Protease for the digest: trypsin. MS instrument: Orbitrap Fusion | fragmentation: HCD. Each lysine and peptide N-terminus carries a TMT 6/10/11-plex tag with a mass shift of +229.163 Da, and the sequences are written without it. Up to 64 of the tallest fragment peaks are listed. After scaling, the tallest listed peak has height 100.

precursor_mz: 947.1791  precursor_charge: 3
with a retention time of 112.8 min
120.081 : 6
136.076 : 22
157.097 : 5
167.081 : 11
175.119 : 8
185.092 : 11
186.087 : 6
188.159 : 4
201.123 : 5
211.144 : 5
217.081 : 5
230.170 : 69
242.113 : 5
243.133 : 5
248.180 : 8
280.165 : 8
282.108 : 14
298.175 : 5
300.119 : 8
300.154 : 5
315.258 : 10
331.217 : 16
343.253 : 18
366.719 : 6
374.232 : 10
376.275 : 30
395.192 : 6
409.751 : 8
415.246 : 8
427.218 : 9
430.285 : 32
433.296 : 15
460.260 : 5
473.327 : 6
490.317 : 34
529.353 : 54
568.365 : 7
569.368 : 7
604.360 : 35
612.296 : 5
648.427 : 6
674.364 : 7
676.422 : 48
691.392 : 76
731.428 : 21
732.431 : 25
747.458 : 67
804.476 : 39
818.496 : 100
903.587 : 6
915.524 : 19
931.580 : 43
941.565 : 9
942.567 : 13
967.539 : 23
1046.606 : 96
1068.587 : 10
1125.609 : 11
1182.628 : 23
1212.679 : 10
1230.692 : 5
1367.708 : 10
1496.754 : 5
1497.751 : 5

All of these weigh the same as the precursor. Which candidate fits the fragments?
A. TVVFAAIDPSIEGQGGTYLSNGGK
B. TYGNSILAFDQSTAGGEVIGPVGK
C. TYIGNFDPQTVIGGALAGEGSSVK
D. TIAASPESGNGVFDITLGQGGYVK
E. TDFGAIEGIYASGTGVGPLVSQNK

Pick A, TVVFAAIDPSIEGQGGTYLSNGGK.

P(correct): 99%
Identified fragments: [(818.496, "b6"), (1046.606, "b8"), (691.392, "y5"), (230.170, "tag ion"), (747.458, "b5"), (529.353, "b3"), (676.422, "b4"), (931.580, "b7"), (804.476, "y6"), (604.360, "y4"), (490.317, "y3"), (430.285, "b2"), (376.275, "y1"), (1182.628, "y10"), (967.539, "y7"), (136.076, "immonium Y"), (331.217, "b1"), (433.296, "y2"), (282.108, "int(DPS-H2O)"), (185.092, "int(PS)"), (167.081, "int(PS-H2O)"), (1125.609, "y9"), (1367.708, "y12"), (1068.587, "y8"), (1212.679, "b10-H2O"), (427.218, "int(PSIE)"), (280.165, "int(PSI-H2O)"), (300.119, "int(DPS)"), (674.364, "y5-NH3"), (903.587, "a7"), (648.427, "a4"), (120.081, "immonium F"), (186.087, "int(GQ)"), (1497.751, "y13 isotope"), (612.296, "int(PSIEGQ)"), (1230.692, "b10"), (157.097, "int(PS-CO)"), (298.175, "int(PSI)"), (300.154, "int(AID)"), (1496.754, "y13"), (201.123, "int(SI)"), (243.133, "int(IE)")]